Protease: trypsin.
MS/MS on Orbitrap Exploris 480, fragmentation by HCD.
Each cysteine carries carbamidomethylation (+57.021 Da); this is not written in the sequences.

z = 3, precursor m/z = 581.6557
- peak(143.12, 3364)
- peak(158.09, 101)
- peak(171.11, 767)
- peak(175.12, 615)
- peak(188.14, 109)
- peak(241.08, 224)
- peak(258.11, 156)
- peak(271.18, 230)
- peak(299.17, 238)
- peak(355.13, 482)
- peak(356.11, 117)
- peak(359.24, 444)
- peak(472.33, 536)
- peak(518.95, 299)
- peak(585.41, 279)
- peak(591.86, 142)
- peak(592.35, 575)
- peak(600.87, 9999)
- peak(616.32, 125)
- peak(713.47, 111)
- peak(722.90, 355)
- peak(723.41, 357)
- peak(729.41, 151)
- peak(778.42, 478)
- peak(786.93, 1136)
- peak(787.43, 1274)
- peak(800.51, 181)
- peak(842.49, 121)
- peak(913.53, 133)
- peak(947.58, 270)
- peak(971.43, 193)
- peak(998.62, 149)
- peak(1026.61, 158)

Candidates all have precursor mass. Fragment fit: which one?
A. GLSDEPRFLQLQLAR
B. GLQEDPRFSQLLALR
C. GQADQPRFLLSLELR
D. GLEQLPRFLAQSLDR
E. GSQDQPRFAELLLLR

Answer: B (GLQEDPRFSQLLALR). Series b and y, matched ions: 4 for A, 12 for B, 1 for C, 3 for D and 1 for E.

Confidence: 99%
Peak identities: 175.12 [y1 +R], 359.24 [y3 +AL], 472.33 [y4 +L], 585.41 [y5 +L], 713.47 [y6 +Q], 800.51 [y7 +S], 947.58 [y8 +F], 600.87 [y10++ +PR], 722.90 [y12++ +ED], 786.93 [y13++ +Q], 171.11 [b2 +GL], 299.17 [b3 +Q], 158.09 [y1-NH3], 591.86 [y10-H2O++], 592.35 [y10-NH3++], 778.42 [y13-NH3++], 143.12 [a2], 271.18 [a3], 258.11 [internal-QE], 616.32 [internal-PRFSQ], 729.41 [internal-PRFSQL], 723.41 [y12++ isotope], 787.43 [y13++ isotope]